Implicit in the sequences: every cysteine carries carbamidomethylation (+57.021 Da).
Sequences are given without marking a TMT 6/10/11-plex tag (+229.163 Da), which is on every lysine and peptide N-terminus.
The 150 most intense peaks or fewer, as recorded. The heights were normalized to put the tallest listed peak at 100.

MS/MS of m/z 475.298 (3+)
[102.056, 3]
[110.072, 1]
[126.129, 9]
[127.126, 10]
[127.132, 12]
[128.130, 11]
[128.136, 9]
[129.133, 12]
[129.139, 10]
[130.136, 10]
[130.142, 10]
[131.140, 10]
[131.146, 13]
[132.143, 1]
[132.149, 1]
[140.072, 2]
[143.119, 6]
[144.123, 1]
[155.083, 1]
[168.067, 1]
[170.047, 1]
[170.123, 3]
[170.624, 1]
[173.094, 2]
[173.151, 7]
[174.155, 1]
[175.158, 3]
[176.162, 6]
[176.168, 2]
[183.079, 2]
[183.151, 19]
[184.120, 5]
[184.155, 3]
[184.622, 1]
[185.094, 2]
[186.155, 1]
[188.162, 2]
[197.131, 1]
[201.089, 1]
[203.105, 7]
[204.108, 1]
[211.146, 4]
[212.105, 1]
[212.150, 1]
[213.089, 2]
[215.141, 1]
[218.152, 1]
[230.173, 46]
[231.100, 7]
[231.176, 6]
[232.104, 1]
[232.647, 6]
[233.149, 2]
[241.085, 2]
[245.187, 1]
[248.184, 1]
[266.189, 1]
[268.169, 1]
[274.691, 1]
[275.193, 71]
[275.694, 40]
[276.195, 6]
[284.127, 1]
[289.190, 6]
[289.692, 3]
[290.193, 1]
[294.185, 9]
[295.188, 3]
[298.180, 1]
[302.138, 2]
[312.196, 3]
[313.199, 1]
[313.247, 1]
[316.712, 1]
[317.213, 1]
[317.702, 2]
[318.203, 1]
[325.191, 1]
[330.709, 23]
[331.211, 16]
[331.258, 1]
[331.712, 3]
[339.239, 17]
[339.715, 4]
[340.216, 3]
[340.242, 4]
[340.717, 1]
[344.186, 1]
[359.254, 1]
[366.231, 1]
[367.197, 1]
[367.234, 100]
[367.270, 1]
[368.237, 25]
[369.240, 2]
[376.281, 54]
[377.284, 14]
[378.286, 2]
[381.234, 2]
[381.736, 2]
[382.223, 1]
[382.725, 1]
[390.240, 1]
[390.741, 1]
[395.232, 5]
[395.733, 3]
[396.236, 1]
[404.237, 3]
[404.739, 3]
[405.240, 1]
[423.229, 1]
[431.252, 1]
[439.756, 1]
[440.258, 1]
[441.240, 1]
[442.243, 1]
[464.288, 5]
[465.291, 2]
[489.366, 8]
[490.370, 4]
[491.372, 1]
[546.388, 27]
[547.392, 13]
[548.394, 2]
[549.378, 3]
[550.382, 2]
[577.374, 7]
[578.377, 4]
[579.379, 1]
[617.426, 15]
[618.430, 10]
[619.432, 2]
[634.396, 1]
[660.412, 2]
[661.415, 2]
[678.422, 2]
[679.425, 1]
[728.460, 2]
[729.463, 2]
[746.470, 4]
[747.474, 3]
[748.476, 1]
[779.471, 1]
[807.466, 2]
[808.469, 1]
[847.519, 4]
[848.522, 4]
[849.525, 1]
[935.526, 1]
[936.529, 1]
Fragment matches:
376.281: y1 +K
489.366: y2 +I
245.187: y2++
546.388: y3 +G
617.426: y4 +A
746.470: y5 +E
847.519: y6 +T
367.234: b1 +H
184.120: b1++
464.288: b2 +P
232.647: b2++
577.374: b3 +L
289.190: b3++
678.422: b4 +T
339.715: b4++
807.466: b5 +E
404.237: b5++
439.756: b6++ +A
935.526: b7 +G
359.254: y1-NH3
728.460: y5-H2O
660.412: b4-H2O
330.709: b4-H2O++
395.232: b5-H2O++
339.239: a1
549.378: a3
779.471: a5
173.094: internal-EA-CO
183.079: internal-EA-H2O
183.151: internal-PL-CO
197.131: internal-LT-H2O
201.089: internal-EA
203.105: internal-TE-CO
211.146: internal-PL
213.089: internal-TE-H2O
215.141: internal-LT
231.100: internal-TE
284.127: internal-TEA-H2O
294.185: internal-PLT-H2O
302.138: internal-TEA
312.196: internal-PLT
344.186: internal-LTE
441.240: internal-PLTE
102.056: immonium E
110.072: immonium H
230.173: whole tag
126.129: tag reporter
127.126: tag reporter
127.132: tag reporter
128.130: tag reporter
128.136: tag reporter
129.133: tag reporter
129.139: tag reporter
130.136: tag reporter
130.142: tag reporter
131.140: tag reporter
131.146: tag reporter
132.143: tag reporter isotope
132.149: tag reporter isotope
184.155: internal-PL-CO isotope
184.622: b1++ isotope
204.108: internal-TE-CO isotope
212.150: internal-PL isotope
231.176: whole tag isotope
232.104: internal-TE isotope
233.149: b2++ isotope
289.692: b3++ isotope
290.193: b3++ 2nd isotope
295.188: internal-PLT-H2O isotope
313.199: internal-PLT isotope
331.211: b4-H2O++ isotope
331.712: b4-H2O++ 2nd isotope
340.216: b4++ isotope
340.242: a1 isotope
340.717: b4++ 2nd isotope
368.237: b1 isotope
369.240: b1 2nd isotope
377.284: y1 isotope
378.286: y1 2nd isotope
395.733: b5-H2O++ isotope
396.236: b5-H2O++ 2nd isotope
404.739: b5++ isotope
405.240: b5++ 2nd isotope
442.243: internal-PLTE isotope
465.291: b2 isotope
490.370: y2 isotope
491.372: y2 2nd isotope
547.392: y3 isotope
548.394: y3 2nd isotope
550.382: a3 isotope
578.377: b3 isotope
579.379: b3 2nd isotope
618.430: y4 isotope
619.432: y4 2nd isotope
661.415: b4-H2O isotope
679.425: b4 isotope
729.463: y5-H2O isotope
747.474: y5 isotope
748.476: y5 2nd isotope
808.469: b5 isotope
848.522: y6 isotope
849.525: y6 2nd isotope
Peptide candidates:
#1 HPLTEAGIK | 0.99
Modifications: only the fixed ones; Monoisotopic mass: 1422.8600 Da; Matched intensity: 79%; Backbone bonds with an ion: 8 of 8; From protein: Probable transaldolase (tal, B8FZ81); Location: 195-203

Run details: The analysed material came from Desulfitobacterium hafniense DCB-2. Sample conditions: strain: DCB-2; material: cells; extract: OFF-Gel peptide fraction; fraction: 09. Enzymatic digestion was performed using trypsin. MS2 spectra: HCD, acquired on Orbitrap Fusion Lumos.